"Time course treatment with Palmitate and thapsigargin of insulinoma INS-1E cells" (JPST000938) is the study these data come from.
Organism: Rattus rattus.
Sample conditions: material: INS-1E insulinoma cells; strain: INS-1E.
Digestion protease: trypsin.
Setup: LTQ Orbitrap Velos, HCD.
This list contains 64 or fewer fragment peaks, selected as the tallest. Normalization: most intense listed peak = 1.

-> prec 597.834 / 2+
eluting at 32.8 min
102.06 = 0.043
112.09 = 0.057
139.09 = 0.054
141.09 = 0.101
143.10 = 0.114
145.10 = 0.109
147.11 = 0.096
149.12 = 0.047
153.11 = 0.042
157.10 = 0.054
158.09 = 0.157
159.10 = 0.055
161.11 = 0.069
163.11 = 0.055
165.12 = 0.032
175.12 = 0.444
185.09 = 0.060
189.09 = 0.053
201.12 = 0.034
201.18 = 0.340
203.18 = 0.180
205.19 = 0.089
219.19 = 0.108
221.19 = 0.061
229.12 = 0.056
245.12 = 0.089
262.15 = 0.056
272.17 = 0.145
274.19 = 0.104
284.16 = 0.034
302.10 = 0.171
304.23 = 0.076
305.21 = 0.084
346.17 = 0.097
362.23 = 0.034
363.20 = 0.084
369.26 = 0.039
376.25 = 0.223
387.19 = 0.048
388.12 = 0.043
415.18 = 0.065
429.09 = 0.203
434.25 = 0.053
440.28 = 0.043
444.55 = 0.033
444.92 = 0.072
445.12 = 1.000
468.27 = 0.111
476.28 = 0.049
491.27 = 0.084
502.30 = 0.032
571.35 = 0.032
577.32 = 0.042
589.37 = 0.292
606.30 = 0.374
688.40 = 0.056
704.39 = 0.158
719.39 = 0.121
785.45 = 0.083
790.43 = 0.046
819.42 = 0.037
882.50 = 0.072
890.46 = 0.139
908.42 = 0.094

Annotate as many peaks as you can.
m/z 175.12: y1
m/z 606.30: b3
m/z 589.37: y5
m/z 376.25: b1
m/z 704.39: y6
m/z 158.09: y1-NH3
m/z 719.39: b4
m/z 346.17: y3-NH3
m/z 245.12: y2-NH3
m/z 491.27: b2
m/z 305.21: tag ion
m/z 363.20: y3
m/z 112.09: R-NH3 immonium
m/z 262.15: y2
m/z 476.28: y4
m/z 819.42: y7
m/z 571.35: y5-H2O

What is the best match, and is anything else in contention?
[iTRAQ8plex]-ADDLITSR
How sure: confident

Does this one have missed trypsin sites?
Missed sites: 0.